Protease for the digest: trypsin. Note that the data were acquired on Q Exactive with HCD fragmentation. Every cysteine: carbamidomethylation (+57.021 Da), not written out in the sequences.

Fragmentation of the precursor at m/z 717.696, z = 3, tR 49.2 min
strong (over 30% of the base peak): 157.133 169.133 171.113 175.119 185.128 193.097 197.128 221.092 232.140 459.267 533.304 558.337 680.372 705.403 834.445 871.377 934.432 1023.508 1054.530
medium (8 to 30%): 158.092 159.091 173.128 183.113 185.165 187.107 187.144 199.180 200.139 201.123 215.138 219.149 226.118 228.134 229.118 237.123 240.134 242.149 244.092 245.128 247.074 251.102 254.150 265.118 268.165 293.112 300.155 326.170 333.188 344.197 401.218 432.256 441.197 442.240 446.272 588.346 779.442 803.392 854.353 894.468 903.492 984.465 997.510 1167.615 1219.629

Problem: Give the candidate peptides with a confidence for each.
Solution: VALDNDDQIIGYEFVNLGR - very strong, 99%

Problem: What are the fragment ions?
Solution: y9 = 1054.530 | y6 = 705.403 | y4 = 459.267 | y1 = 175.119 | y5 = 558.337 | y7 = 834.445 | b2 = 171.113 | y2 = 232.140 | b8 = 871.377 | y8 = 997.510 | y1-17 = 158.092 | y10 = 1167.615 | b9 = 984.465 | y4-17 = 442.240 | b8-17 = 854.353 | int. ALD = 300.155

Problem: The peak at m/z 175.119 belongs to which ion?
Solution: That peak, m/z 175.119, is y1: the last residue (R), charge 1+.

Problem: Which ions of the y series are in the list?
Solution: y1, y2, y4, y5, y6, y7, y8, y9 and y10.

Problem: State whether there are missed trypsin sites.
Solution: Missed cleavages: none.

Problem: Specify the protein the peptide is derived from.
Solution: NIF system FeS cluster assembly NifU N-terminal domain-containing protein (KSV97_01605, A0AAW4MTN6, Catenibacterium mitsuokai), residues 175 to 193.